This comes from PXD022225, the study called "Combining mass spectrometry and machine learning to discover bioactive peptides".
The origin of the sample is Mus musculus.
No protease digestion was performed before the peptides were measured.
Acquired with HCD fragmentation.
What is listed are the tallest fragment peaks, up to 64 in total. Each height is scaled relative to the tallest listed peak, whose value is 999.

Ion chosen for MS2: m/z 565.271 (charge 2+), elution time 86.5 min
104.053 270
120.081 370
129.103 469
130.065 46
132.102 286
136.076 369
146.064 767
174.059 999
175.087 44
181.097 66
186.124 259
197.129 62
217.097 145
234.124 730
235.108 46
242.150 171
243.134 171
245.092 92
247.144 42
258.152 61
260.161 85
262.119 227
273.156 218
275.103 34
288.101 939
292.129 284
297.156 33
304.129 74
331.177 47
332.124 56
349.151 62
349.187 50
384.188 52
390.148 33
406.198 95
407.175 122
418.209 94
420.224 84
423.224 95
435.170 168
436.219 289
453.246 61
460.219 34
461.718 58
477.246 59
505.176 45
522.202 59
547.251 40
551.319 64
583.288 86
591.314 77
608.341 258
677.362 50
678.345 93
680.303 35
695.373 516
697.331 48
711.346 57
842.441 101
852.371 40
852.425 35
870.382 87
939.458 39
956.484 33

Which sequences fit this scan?
[+42.0106]-MNFSGKYQL
Assignment confidence: high, 99%

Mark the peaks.
132.102 -> y1, 260.161 -> y2, 423.224 -> y3, 551.319 -> y4, 608.341 -> y5, 695.373 -> y6, 842.441 -> y7, 956.484 -> y8, 174.059 -> b1, 288.101 -> b2, 435.170 -> b3, 522.202 -> b4, 870.382 -> b7, 242.150 -> y2-H2O, 243.134 -> y2-NH3, 406.198 -> y3-NH3, 591.314 -> y5-NH3, 677.362 -> y6-H2O, 678.345 -> y6-NH3, 939.458 -> y8-NH3, 505.176 -> b4-NH3, 852.371 -> b7-H2O, 146.064 -> a1, 407.175 -> a3, 186.124 -> internal GK, 217.097 -> internal FS-H2O, 234.124 -> internal NF-CO, 235.108 -> internal FS, 262.119 -> internal NF, 273.156 -> internal SGK, 292.129 -> internal YQ, 349.151 -> internal NFS, 349.187 -> internal GKY, 420.224 -> internal KYQ, 436.219 -> internal SGKY, 477.246 -> internal GKYQ, 104.053 -> imm. M, 120.081 -> imm. F, 136.076 -> imm. Y

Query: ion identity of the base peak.
For m/z 174.059, the assignment is b1: the first residue (M), charge 1+.

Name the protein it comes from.
Fatty acid-binding protein, liver (Fabp1, P12710), residues 1 to 9.